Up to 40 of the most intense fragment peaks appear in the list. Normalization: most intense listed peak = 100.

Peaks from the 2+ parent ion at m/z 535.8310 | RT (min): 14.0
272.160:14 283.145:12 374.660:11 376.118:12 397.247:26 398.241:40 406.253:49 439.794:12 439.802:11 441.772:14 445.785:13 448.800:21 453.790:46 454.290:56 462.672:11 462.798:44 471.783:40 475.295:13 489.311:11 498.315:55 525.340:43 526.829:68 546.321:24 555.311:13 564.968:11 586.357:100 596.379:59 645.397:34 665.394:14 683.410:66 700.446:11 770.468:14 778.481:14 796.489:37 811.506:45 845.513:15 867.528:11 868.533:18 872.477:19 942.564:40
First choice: KPSLVASKLAG
Assignment confidence: 99%
Mods: none; Calculated monoisotopic mass: 1069.6495 Da; Backbone bonds with an ion: 9 of 10; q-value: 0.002; Source protein: cAMP-regulated phosphoprotein 19 (Arpp19, P56212); Organism: Mus musculus
Fragment matches:
b8-H2O++ 397.247
b8++ 406.253
b9-H2O++ 453.790
b9-NH3++ 454.290
b9++ 462.798
y10++ 471.783
y5 475.295
b10-H2O++ 489.311
b10++ 498.315
b5 525.340
prec-H2O++ 526.829
y6 546.321
int. PSLVAS 555.311
b6 596.379
y7 645.397
b7-H2O 665.394
b7 683.410
b8 811.506
y9 845.513
y10 942.564

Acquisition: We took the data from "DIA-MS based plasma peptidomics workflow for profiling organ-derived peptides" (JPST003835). Taxon: Mus musculus. The sample: material: kidney; extract: endogenous peptide extract. The peptides went into the measurement without being digested by a protease. Data acquired on timsTOF HT.